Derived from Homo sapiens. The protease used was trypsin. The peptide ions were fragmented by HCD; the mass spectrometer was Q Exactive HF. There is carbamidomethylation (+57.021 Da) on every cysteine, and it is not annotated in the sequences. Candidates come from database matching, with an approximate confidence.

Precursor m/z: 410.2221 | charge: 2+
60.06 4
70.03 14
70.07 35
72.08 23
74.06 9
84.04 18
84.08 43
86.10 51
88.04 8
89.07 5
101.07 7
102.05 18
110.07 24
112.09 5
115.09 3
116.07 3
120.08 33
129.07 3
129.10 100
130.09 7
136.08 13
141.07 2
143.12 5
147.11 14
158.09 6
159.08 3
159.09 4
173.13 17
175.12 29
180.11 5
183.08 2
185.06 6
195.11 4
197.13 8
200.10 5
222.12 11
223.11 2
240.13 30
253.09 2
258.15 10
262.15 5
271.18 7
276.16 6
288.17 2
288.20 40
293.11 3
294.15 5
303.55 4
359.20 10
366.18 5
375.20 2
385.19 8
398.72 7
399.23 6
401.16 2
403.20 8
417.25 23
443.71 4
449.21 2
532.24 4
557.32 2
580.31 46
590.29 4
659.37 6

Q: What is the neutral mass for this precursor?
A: Taking the proton mass 1.00728 off the m/z and then multiplying by 2 gives 818.430 Da.

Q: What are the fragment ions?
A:
175.12 → y1 +R
288.20 → y2 +L
417.25 → y3 +E
159.08 → b2 +TG
403.20 → b4 +ML
532.24 → b5 +E
158.09 → y1-17
271.18 → y2-17
399.23 → y3-18
141.07 → b2-18
385.19 → b4-18
74.06 → a1
84.04 → imm(E-18)
86.10 → imm(L/I)
102.05 → imm(E)
112.09 → imm(R-17)

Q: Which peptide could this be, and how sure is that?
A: TGMLELR (0.98)

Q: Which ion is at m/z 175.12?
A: m/z 175.12 corresponds to y1, i.e. the last residue (R), charge 1+.

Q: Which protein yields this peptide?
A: Arf-GAP with Rho-GAP domain, ANK repeat and PH domain-containing protein 3 (ARAP3, Q8WWN8), residues 398 to 404.

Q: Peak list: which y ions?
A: y1, y2 and y3.